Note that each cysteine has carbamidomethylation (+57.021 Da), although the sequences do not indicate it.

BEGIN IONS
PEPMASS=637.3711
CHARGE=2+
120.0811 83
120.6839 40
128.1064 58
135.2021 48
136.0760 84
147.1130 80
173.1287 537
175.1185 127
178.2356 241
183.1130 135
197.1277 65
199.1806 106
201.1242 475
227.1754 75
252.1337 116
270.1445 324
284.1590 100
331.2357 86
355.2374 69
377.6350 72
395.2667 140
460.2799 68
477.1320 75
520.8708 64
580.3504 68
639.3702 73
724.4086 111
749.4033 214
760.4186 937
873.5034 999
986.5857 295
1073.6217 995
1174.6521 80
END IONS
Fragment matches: 147.1130 y1 +K | 331.2357 y3 +AL | 460.2799 y4 +E | 760.4186 y7 +SNV | 873.5034 y8 +L | 986.5857 y9 +L | 1073.6217 y10 +S | 1174.6521 y11 +T | 201.1242 b2 +VT | 183.1130 b2-H2O | 270.1445 b3-H2O | 173.1287 a2 | 199.1806 int LL-CO | 227.1754 int LL
Peptide call: VTSLLSNVEALK (0.99)
Mods: none
Molecular formula: C56H100N14O19
Calculated mass: 1272.7289 Da
Precursor mass error: -1.0 ppm
Bond coverage: 8 of 11
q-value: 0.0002
Species: Trichoplusia ni
Precursor neutral mass: 1272.728 Da
Residues the ladder does not order: S6-V8, A10-L11

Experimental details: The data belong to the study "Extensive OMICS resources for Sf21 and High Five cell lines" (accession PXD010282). The study's record names Spodoptera frugiperda and Trichoplusia ni. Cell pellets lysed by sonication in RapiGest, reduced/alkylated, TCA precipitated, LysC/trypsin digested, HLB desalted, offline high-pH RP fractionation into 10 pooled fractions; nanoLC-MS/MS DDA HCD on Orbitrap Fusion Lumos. Digestion protease: trypsin. These are deconvoluted peaks, so an ion of higher charge, the precursor included, can appear at its 1+ m/z.